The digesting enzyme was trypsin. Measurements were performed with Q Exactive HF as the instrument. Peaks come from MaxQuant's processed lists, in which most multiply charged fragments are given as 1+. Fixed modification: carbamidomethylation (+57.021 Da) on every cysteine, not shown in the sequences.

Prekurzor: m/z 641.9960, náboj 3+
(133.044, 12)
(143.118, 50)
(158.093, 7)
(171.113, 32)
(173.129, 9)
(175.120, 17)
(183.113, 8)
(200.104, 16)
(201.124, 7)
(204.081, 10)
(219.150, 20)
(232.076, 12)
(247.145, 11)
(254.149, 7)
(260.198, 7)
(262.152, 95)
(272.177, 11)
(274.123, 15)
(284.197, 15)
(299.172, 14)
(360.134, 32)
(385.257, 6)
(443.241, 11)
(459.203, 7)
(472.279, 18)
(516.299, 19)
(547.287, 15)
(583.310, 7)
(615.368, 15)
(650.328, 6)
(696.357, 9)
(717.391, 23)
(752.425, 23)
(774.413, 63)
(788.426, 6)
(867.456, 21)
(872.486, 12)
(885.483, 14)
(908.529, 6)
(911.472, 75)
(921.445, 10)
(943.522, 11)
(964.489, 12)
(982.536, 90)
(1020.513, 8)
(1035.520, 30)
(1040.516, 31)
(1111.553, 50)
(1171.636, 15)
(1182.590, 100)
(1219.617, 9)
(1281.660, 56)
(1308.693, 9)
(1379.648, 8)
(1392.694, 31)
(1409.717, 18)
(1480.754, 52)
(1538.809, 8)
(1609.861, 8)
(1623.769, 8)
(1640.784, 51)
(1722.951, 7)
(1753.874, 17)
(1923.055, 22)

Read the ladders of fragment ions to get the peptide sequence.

Precursor at m/z 641.9960 and 3+, hence neutral mass 1922.966 Da.

From a start of water plus a proton (19.018), the y ions read from the C-terminal end:
y1 175.120: +156.102 = R
y2 262.152: +87.032 = S
y 547.287: +285.135 = a gap that could be E + R, or V + W
y 717.391: +170.104 = a gap that could be A + V, or G + L/I
y 774.413: +57.022 = G
y 911.472: +137.059 = H
y 1040.516: +129.044 = E
y 1111.553: +71.037 = A
y 1182.590: +71.037 = A
y 1281.660: +99.070 = V
y 1409.717: +128.057 = Q
y 1480.754: +71.037 = A
y 1640.784: +160.030 = C(+57.02)
y 1753.874: +113.090 = L/I
The whole peptide (MH+) lies 170.10 above the last y ion, matching a gap that could be A + V, or G + L/I

b ions: N-terminus first, starting mass one proton (1.007):
b2 171.113: +170.106 = a gap that could be A + V, or G + L/I
b3 284.197: +113.084 = L/I

That gives {170.106}LCAQVAAEHG{170.104}{285.135}SR; these steps do not settle the rest. L is written for L/I.

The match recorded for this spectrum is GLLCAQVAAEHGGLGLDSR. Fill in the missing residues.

GL weighs 170.106, for the gap of 170.106.
GL weighs 170.106, for the gap of 170.104.
GLD weighs 285.132, for the gap of 285.135.
Whole peptide: calculated 1922.963 Da, measured 1922.966.

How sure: 99%
Peak labels:
- imm. C(cam), 133.044
- a2, 143.118
- y1-NH3, 158.093
- b2, 171.113
- y1, 175.120
- int(AQ), 200.104
- int(CA-CO), 204.081
- int(CA), 232.076
- y2, 262.152
- int(LC), 274.123
- b3, 284.197
- int(AQV), 299.172
- int(CAQ), 360.134
- int(CAQV), 459.203
- y5, 547.287
- y14-H2O++, 696.357
- y7, 717.391
- y8, 774.413
- y9, 911.472
- y10, 1040.516
- y11, 1111.553
- y12, 1182.590
- y13, 1281.660
- y14-NH3, 1392.694
- y14, 1409.717
- y15, 1480.754
- y16-NH3, 1623.769
- y16, 1640.784
- y17, 1753.874